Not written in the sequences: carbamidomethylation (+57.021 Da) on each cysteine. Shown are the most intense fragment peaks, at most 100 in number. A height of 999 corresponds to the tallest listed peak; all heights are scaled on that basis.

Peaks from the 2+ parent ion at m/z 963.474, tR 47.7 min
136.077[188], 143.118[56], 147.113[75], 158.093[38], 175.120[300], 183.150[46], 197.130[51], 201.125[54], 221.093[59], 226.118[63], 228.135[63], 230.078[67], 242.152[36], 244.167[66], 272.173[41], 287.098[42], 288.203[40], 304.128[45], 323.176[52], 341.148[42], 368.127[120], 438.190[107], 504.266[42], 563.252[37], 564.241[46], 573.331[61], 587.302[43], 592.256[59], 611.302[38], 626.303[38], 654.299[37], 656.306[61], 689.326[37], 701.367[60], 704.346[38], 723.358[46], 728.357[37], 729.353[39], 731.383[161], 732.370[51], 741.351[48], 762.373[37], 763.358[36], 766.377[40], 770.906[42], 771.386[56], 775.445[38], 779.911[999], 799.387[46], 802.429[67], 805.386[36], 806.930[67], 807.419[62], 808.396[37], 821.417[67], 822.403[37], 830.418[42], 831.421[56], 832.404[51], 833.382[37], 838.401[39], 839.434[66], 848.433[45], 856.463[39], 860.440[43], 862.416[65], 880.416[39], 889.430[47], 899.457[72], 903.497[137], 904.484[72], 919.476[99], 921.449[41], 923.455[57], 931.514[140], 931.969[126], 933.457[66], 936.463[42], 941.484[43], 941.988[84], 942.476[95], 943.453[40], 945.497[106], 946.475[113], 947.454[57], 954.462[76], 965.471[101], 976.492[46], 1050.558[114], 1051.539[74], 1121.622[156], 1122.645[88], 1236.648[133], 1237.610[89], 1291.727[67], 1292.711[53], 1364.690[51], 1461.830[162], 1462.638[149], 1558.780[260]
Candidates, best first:
  YGM(ox)PPQDAFTTQWLVR [99%]
Modifications: oxidation on M3; Formula: C88H128N22O25S; Monoisotopic mass: 1924.9142 Da; Cleavages seen: 9 of 15; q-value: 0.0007; Source protein: Chromodomain-helicase-DNA-binding protein 4 (CHD4, Q14839); Neutral mass: 1924.933 Da; Order not shown by the fragments: Y1-G2, T10-V15
Ions assigned: immonium Y = 136.077 | y1-NH3 = 158.093 | y1 = 175.120 | b2 = 221.093 | internal-PQD = 341.148 | b3 = 368.127 | internal-PPQDAF = 656.306 | y12²⁺ = 731.383 | y13-H2O²⁺ = 770.906 | y13-NH3²⁺ = 771.386 | y13²⁺ = 779.911 | y7 = 903.497 | parent-H2O²⁺ = 954.462 | y8 = 1050.558 | y9 = 1121.622 | y10 = 1236.648 | y11 = 1364.690 | y13 = 1558.780

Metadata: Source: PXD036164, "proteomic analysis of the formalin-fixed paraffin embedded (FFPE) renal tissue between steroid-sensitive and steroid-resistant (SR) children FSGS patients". The sample was sourced from Homo sapiens. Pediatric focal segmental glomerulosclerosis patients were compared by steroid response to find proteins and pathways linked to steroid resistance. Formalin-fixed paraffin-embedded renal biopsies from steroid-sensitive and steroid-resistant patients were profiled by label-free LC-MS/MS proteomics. FFPE sections deparaffinized (xylene, ethanol series), lysed/reduced/alkylated at 99°C, trypsin digested, C18 desalted; EASY-nLC 1200 C18 75 min gradient on Q Exactive HF-X, DDA, HCD. The sample: material: kidney biopsy, formalin-fixed paraffin-embedded; clinical group: focal segmental glomerulosclerosis (children). Proteolytic enzyme: trypsin. How were the ions fragmented? By HCD.